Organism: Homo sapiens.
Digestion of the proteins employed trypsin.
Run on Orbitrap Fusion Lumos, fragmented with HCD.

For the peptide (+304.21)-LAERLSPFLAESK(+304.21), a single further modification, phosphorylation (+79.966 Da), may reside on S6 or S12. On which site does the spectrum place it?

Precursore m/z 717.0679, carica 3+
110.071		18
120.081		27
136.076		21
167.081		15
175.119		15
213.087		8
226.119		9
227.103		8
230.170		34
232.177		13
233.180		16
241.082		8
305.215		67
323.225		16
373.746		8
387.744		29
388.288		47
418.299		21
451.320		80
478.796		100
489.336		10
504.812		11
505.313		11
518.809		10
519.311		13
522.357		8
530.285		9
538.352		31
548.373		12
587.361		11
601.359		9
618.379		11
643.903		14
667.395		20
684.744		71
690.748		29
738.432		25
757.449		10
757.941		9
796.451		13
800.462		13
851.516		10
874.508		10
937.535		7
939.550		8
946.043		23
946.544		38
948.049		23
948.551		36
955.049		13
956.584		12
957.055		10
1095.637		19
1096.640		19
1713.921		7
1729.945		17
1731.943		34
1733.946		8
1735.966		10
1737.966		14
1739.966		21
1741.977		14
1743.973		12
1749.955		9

Localization to S6 is in line with y2 at 538.352, y3 at 667.395 and y4 at 738.432; localization to S12 is not. It sits on S6: (+304.21)-LAERLS(+79.97)PFLAESK(+304.21).

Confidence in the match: 99%
Assignments:
- y1, 451.320
- y2, 538.352
- y3, 667.395
- y4, 738.432
- y5, 851.516
- y7, 1095.637
- b1, 418.299
- b2, 489.336
- b3, 618.379
- b4^2, 387.744
- b4-NH3, 757.449
- b6-H3PO4, 956.584
- b6-H3PO4^2, 478.796
- immonium F, 120.081
- tag ion, 305.215
- y7 isotope, 1096.640